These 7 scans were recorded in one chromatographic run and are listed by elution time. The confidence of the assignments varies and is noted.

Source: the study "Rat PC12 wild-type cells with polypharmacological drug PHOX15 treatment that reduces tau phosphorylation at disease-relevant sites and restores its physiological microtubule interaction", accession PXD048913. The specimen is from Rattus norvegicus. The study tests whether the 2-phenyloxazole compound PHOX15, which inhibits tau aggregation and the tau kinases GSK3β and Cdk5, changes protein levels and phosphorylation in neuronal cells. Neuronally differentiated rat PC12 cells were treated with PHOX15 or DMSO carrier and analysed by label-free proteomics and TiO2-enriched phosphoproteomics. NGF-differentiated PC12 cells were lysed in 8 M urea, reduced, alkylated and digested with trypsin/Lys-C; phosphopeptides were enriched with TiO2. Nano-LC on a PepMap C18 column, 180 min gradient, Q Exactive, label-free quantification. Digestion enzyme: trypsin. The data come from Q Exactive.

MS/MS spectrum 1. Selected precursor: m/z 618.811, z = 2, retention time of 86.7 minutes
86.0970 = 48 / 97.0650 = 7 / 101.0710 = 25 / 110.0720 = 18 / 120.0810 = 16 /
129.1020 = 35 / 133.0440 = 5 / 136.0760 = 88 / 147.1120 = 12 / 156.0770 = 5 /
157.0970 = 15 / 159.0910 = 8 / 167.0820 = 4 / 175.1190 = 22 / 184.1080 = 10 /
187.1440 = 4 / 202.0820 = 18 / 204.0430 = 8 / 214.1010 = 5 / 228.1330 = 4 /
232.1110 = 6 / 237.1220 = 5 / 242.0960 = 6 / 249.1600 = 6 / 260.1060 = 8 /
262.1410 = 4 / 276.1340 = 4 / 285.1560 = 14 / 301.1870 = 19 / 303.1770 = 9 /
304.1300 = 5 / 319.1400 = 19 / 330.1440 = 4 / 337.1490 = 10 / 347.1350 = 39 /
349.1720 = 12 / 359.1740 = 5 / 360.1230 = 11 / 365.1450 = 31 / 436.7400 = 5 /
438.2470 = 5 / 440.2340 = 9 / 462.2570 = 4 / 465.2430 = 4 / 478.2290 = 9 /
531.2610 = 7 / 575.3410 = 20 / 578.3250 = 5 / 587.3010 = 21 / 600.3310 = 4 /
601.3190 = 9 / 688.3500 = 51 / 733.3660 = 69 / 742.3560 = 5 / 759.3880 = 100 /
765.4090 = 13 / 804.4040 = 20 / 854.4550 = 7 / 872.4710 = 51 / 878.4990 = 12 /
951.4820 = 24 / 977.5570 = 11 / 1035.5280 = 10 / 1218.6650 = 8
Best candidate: [Carbamyl]-GTYLATFHQR (confidence 70%); else other (confidence 30%)
Annotated peaks:
86.0970 = 48 imm(L/I) / 97.0650 = 7 ? / 101.0710 = 25 imm(Q) / 110.0720 = 18 imm(H) / 120.0810 = 16 imm(F) /
129.1020 = 35 ? / 133.0440 = 5 ? / 136.0760 = 88 imm(Y) / 147.1120 = 12 ? / 156.0770 = 5 ? /
157.0970 = 15 ? / 159.0910 = 8 ? / 167.0820 = 4 ? / 175.1190 = 22 y1+ / 184.1080 = 10 ? /
187.1440 = 4 ? / 202.0820 = 18 b2+ / 204.0430 = 8 ? / 214.1010 = 5 ? / 228.1330 = 4 ? /
232.1110 = 6 ? / 237.1220 = 5 ? / 242.0960 = 6 ? / 249.1600 = 6 ? / 260.1060 = 8 ? /
262.1410 = 4 ? / 276.1340 = 4 ? / 285.1560 = 14 ? / 301.1870 = 19 ? / 303.1770 = 9 y2+ /
304.1300 = 5 ? / 319.1400 = 19 ? / 330.1440 = 4 ? / 337.1490 = 10 a3+ / 347.1350 = 39 b3-H2O+ /
349.1720 = 12 ? / 359.1740 = 5 ? / 360.1230 = 11 ? / 365.1450 = 31 b3+ / 436.7400 = 5 y7++ /
438.2470 = 5 ? / 440.2340 = 9 y3+ / 462.2570 = 4 ? / 465.2430 = 4 ? / 478.2290 = 9 b4+ /
531.2610 = 7 ? / 575.3410 = 20 ? / 578.3250 = 5 ? / 587.3010 = 21 y4+ / 600.3310 = 4 ? /
601.3190 = 9 ? / 688.3500 = 51 y5+ / 733.3660 = 69 ? / 742.3560 = 5 y6-NH3+ / 759.3880 = 100 y6+ /
765.4090 = 13 ? / 804.4040 = 20 ? / 854.4550 = 7 y7-H2O+ / 872.4710 = 51 y7+ / 878.4990 = 12 ? /
951.4820 = 24 ? / 977.5570 = 11 ? / 1035.5280 = 10 y8+ / 1218.6650 = 8 ?

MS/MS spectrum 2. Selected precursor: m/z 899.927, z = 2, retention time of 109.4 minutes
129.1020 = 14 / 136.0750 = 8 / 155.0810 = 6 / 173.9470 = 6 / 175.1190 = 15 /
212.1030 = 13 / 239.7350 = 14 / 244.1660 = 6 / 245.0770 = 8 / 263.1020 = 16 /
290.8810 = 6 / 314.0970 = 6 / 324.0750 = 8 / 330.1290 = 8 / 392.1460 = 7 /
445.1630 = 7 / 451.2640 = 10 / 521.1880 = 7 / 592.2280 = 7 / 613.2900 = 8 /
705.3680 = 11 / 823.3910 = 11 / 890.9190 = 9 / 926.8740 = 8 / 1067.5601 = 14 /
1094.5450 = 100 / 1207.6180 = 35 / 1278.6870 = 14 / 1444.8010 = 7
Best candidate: FDEEAIGTIQEDYLR (confidence 99%)
Annotated peaks:
129.1020 = 14 ? / 136.0750 = 8 imm(Y) / 155.0810 = 6 ? / 173.9470 = 6 ? / 175.1190 = 15 y1+ /
212.1030 = 13 ? / 239.7350 = 14 ? / 244.1660 = 6 ? / 245.0770 = 8 internal-DE / 263.1020 = 16 b2+ /
290.8810 = 6 ? / 314.0970 = 6 ? / 324.0750 = 8 ? / 330.1290 = 8 internal-EEA / 392.1460 = 7 b3+ /
445.1630 = 7 ? / 451.2640 = 10 y3+ / 521.1880 = 7 b4+ / 592.2280 = 7 b5+ / 613.2900 = 8 ? /
705.3680 = 11 ? / 823.3910 = 11 y6+ / 890.9190 = 9 p-H2O++ / 926.8740 = 8 ? / 1067.5601 = 14 ? /
1094.5450 = 100 y9+ / 1207.6180 = 35 y10+ / 1278.6870 = 14 y11+ / 1444.8010 = 7 ?

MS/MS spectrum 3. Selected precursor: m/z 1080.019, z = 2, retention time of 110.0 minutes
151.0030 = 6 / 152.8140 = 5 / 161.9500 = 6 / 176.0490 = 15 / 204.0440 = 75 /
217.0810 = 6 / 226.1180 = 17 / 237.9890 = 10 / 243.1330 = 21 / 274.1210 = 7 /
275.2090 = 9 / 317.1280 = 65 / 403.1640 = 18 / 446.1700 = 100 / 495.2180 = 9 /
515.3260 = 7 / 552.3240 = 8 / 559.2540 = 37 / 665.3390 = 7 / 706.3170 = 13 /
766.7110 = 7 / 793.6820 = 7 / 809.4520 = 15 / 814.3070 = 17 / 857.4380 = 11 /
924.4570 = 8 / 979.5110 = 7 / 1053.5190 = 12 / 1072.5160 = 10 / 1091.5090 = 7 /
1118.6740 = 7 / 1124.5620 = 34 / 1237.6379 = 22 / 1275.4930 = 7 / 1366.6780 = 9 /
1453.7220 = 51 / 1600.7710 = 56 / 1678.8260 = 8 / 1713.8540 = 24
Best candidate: [Carbamyl]-C[Carbamidomethyl]LELFSELAEDKENYKK (confidence 90%)
Annotated peaks:
151.0030 = 6 ? / 152.8140 = 5 ? / 161.9500 = 6 ? / 176.0490 = 15 a1+ / 204.0440 = 75 b1+ /
217.0810 = 6 internal-SE / 226.1180 = 17 ? / 237.9890 = 10 ? / 243.1330 = 21 internal-LE / 274.1210 = 7 ? /
275.2090 = 9 y2+ / 317.1280 = 65 b2+ / 403.1640 = 18 ? / 446.1700 = 100 b3+ / 495.2180 = 9 ? /
515.3260 = 7 ? / 552.3240 = 8 y4+ / 559.2540 = 37 b4+ / 665.3390 = 7 ? / 706.3170 = 13 b5+ /
766.7110 = 7 ? / 793.6820 = 7 ? / 809.4520 = 15 y6+ / 814.3070 = 17 ? / 857.4380 = 11 y14++ /
924.4570 = 8 ? / 979.5110 = 7 ? / 1053.5190 = 12 y8+ / 1072.5160 = 10 ? / 1091.5090 = 7 ? /
1118.6740 = 7 ? / 1124.5620 = 34 y9+ / 1237.6379 = 22 y10+ / 1275.4930 = 7 ? / 1366.6780 = 9 y11+ /
1453.7220 = 51 y12+ / 1600.7710 = 56 y13+ / 1678.8260 = 8 ? / 1713.8540 = 24 y14+

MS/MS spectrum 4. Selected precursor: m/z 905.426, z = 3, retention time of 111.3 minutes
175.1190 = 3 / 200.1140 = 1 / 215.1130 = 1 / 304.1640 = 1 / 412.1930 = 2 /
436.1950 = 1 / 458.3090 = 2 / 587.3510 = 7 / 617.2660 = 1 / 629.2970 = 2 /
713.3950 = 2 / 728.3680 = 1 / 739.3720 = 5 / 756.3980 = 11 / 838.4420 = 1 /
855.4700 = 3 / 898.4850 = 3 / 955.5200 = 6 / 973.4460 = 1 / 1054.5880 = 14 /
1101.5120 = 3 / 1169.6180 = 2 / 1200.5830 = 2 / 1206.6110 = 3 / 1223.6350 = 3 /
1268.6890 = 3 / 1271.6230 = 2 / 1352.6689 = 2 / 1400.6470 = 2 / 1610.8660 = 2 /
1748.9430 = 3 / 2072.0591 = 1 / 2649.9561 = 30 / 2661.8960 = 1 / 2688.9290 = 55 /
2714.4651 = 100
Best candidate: [Carbamyl]-HSSVYPTQEELEAVQNMVSHTER (confidence 35%); else other (confidence 65%)
Annotated peaks:
175.1190 = 3 y1+ / 200.1140 = 1 ? / 215.1130 = 1 ? / 304.1640 = 1 y2+ / 412.1930 = 2 ? /
436.1950 = 1 b4-H2O+ / 458.3090 = 2 ? / 587.3510 = 7 ? / 617.2660 = 1 b5+ / 629.2970 = 2 y5+ /
713.3950 = 2 ? / 728.3680 = 1 y6+ / 739.3720 = 5 ? / 756.3980 = 11 ? / 838.4420 = 1 ? /
855.4700 = 3 ? / 898.4850 = 3 ? / 955.5200 = 6 ? / 973.4460 = 1 y8+ / 1054.5880 = 14 ? /
1101.5120 = 3 y9+ / 1169.6180 = 2 ? / 1200.5830 = 2 y10+ / 1206.6110 = 3 ? / 1223.6350 = 3 ? /
1268.6890 = 3 ? / 1271.6230 = 2 y11+ / 1352.6689 = 2 ? / 1400.6470 = 2 y12+ / 1610.8660 = 2 ? /
1748.9430 = 3 ? / 2072.0591 = 1 ? / 2649.9561 = 30 ? / 2661.8960 = 1 ? / 2688.9290 = 55 ? /
2714.4651 = 100 ?

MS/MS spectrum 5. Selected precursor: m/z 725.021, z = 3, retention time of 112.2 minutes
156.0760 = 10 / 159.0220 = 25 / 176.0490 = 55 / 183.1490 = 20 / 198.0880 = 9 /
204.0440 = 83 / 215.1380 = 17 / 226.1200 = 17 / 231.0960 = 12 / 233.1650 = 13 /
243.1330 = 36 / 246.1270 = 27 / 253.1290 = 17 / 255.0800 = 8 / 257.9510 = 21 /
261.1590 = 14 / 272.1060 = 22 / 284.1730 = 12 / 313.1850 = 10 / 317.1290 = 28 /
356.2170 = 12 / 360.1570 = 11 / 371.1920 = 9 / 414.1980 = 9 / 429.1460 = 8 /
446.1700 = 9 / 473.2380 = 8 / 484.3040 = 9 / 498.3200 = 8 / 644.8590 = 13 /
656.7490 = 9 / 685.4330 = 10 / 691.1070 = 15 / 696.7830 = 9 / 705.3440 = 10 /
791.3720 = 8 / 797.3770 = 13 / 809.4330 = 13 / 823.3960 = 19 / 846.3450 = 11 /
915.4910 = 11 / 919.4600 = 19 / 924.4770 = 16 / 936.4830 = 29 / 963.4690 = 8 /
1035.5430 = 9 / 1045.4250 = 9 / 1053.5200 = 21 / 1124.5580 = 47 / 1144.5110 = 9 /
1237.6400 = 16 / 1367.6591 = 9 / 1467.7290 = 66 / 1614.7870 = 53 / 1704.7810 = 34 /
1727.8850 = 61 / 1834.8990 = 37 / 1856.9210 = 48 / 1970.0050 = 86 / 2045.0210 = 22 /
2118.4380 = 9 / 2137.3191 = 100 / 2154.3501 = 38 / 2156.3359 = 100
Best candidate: [Carbamyl]-C[Carbamidomethyl]LELFTELAEDKENYKK (confidence 90%)
Annotated peaks:
156.0760 = 10 ? / 159.0220 = 25 ? / 176.0490 = 55 a1+ / 183.1490 = 20 ? / 198.0880 = 9 ? /
204.0440 = 83 b1+ / 215.1380 = 17 ? / 226.1200 = 17 ? / 231.0960 = 12 ? / 233.1650 = 13 ? /
243.1330 = 36 ? / 246.1270 = 27 ? / 253.1290 = 17 ? / 255.0800 = 8 ? / 257.9510 = 21 ? /
261.1590 = 14 ? / 272.1060 = 22 ? / 284.1730 = 12 ? / 313.1850 = 10 ? / 317.1290 = 28 b2+ /
356.2170 = 12 internal-LEL / 360.1570 = 11 ? / 371.1920 = 9 ? / 414.1980 = 9 ? / 429.1460 = 8 ? /
446.1700 = 9 b3+ / 473.2380 = 8 ? / 484.3040 = 9 ? / 498.3200 = 8 ? / 644.8590 = 13 ? /
656.7490 = 9 ? / 685.4330 = 10 ? / 691.1070 = 15 ? / 696.7830 = 9 ? / 705.3440 = 10 ? /
791.3720 = 8 ? / 797.3770 = 13 ? / 809.4330 = 13 ? / 823.3960 = 19 ? / 846.3450 = 11 ? /
915.4910 = 11 ? / 919.4600 = 19 ? / 924.4770 = 16 y7+ / 936.4830 = 29 ? / 963.4690 = 8 ? /
1035.5430 = 9 ? / 1045.4250 = 9 ? / 1053.5200 = 21 y8+ / 1124.5580 = 47 y9+ / 1144.5110 = 9 ? /
1237.6400 = 16 y10+ / 1367.6591 = 9 ? / 1467.7290 = 66 y12+ / 1614.7870 = 53 y13+ / 1704.7810 = 34 ? /
1727.8850 = 61 y14+ / 1834.8990 = 37 ? / 1856.9210 = 48 y15+ / 1970.0050 = 86 y16+ / 2045.0210 = 22 ? /
2118.4380 = 9 ? / 2137.3191 = 100 ? / 2154.3501 = 38 ? / 2156.3359 = 100 ?

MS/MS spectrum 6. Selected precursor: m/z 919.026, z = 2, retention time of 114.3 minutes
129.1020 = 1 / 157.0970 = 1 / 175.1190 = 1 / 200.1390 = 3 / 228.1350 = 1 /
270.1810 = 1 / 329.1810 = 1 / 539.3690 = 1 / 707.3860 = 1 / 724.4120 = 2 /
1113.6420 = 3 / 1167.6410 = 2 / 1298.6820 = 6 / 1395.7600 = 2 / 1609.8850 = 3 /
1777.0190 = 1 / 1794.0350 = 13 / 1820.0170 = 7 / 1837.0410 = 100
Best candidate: [Carbamyl]-ILIRPLYSNPPLNGAR (confidence 40%); else other (confidence 60%)
Annotated peaks:
129.1020 = 1 a1+ / 157.0970 = 1 b1+ / 175.1190 = 1 y1+ / 200.1390 = 3 ? / 228.1350 = 1 ? /
270.1810 = 1 b2+ / 329.1810 = 1 ? / 539.3690 = 1 b4+ / 707.3860 = 1 y7-NH3+ / 724.4120 = 2 y7+ /
1113.6420 = 3 b9+ / 1167.6410 = 2 ? / 1298.6820 = 6 y12+ / 1395.7600 = 2 ? / 1609.8850 = 3 ? /
1777.0190 = 1 ? / 1794.0350 = 13 ? / 1820.0170 = 7 ? / 1837.0410 = 100 p+

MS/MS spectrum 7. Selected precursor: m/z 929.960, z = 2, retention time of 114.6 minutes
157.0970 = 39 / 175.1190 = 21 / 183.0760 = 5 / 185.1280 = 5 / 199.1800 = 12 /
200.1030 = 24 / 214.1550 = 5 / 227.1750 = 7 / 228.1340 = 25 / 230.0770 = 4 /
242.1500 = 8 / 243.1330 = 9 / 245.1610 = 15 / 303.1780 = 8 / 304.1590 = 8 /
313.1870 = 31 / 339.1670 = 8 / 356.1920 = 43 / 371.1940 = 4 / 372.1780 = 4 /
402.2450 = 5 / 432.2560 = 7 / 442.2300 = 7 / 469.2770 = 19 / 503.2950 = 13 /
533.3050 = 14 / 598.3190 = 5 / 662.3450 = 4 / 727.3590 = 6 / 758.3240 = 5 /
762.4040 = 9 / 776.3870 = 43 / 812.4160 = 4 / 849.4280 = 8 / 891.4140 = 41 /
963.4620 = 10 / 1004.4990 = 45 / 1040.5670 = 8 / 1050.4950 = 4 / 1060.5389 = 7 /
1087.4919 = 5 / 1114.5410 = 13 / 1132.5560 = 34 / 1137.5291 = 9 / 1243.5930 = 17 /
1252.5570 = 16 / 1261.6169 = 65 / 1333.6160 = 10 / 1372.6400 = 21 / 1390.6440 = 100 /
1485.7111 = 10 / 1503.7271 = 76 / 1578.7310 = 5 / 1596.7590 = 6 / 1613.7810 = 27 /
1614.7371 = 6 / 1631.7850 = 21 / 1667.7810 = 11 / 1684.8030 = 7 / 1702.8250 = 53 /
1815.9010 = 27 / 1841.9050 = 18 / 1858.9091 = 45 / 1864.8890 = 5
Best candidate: [Carbamyl]-IAQLEEQLDNETKER (confidence 90%)
Annotated peaks:
157.0970 = 39 b1+ / 175.1190 = 21 y1+ / 183.0760 = 5 ? / 185.1280 = 5 ? / 199.1800 = 12 ? /
200.1030 = 24 internal-AQ / 214.1550 = 5 internal-QL-CO / 227.1750 = 7 ? / 228.1340 = 25 b2+ / 230.0770 = 4 internal-DN /
242.1500 = 8 internal-QL / 243.1330 = 9 internal-LE / 245.1610 = 15 ? / 303.1780 = 8 ? / 304.1590 = 8 y2+ /
313.1870 = 31 internal-AQL / 339.1670 = 8 b3-NH3+ / 356.1920 = 43 b3+ / 371.1940 = 4 internal-QLE / 372.1780 = 4 internal-LEE /
402.2450 = 5 ? / 432.2560 = 7 y3+ / 442.2300 = 7 internal-AQLE / 469.2770 = 19 b4+ / 503.2950 = 13 ? /
533.3050 = 14 y4+ / 598.3190 = 5 b5+ / 662.3450 = 4 y5+ / 727.3590 = 6 b6+ / 758.3240 = 5 ? /
762.4040 = 9 ? / 776.3870 = 43 y6+ / 812.4160 = 4 ? / 849.4280 = 8 ? / 891.4140 = 41 y7+ /
963.4620 = 10 ? / 1004.4990 = 45 y8+ / 1040.5670 = 8 ? / 1050.4950 = 4 ? / 1060.5389 = 7 ? /
1087.4919 = 5 ? / 1114.5410 = 13 y9-H2O+ / 1132.5560 = 34 y9+ / 1137.5291 = 9 ? / 1243.5930 = 17 y10-H2O+ /
1252.5570 = 16 ? / 1261.6169 = 65 ? / 1333.6160 = 10 ? / 1372.6400 = 21 y11-H2O+ / 1390.6440 = 100 y11+ /
1485.7111 = 10 y12-H2O+ / 1503.7271 = 76 y12+ / 1578.7310 = 5 ? / 1596.7590 = 6 ? / 1613.7810 = 27 y13-H2O+ /
1614.7371 = 6 ? / 1631.7850 = 21 y13+ / 1667.7810 = 11 b14-NH3+ / 1684.8030 = 7 b14+ / 1702.8250 = 53 y14+ /
1815.9010 = 27 ? / 1841.9050 = 18 ? / 1858.9091 = 45 p+ / 1864.8890 = 5 ?